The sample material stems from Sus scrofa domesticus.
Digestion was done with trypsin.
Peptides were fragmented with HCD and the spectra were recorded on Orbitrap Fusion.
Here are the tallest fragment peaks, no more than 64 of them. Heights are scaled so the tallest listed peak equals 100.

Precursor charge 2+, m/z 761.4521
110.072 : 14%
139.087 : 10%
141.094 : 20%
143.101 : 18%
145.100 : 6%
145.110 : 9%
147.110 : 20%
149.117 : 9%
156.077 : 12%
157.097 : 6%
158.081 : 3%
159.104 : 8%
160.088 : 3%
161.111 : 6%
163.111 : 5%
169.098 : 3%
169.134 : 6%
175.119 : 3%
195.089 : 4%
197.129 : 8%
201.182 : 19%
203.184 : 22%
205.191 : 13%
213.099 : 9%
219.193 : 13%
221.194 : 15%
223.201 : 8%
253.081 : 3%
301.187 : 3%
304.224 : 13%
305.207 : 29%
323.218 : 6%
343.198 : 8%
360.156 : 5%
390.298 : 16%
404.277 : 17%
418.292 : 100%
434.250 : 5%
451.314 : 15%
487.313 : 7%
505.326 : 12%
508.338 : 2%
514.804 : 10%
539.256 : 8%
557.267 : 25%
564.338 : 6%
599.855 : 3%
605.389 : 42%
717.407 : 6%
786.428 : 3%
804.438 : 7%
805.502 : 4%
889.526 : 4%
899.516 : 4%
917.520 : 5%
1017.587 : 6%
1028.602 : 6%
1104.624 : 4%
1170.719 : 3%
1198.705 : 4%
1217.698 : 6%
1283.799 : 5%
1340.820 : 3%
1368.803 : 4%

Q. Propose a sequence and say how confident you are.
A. (itraq8)-LSPDSIPGK(itraq8) (high)

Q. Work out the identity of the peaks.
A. 390.298 = a1 | 418.292 = b1 | 451.314 = y1 | 487.313 = b2-18 | 505.326 = b2 | 508.338 = y2 | 605.389 = y3 | 717.407 = b4 | 786.428 = b5-18 | 804.438 = b5 | 805.502 = y5 | 889.526 = a6 | 899.516 = b6-18 | 917.520 = b6 | 1017.587 = y7 | 1104.624 = y8

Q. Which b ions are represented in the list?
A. b1, b2, b4, b5 and b6.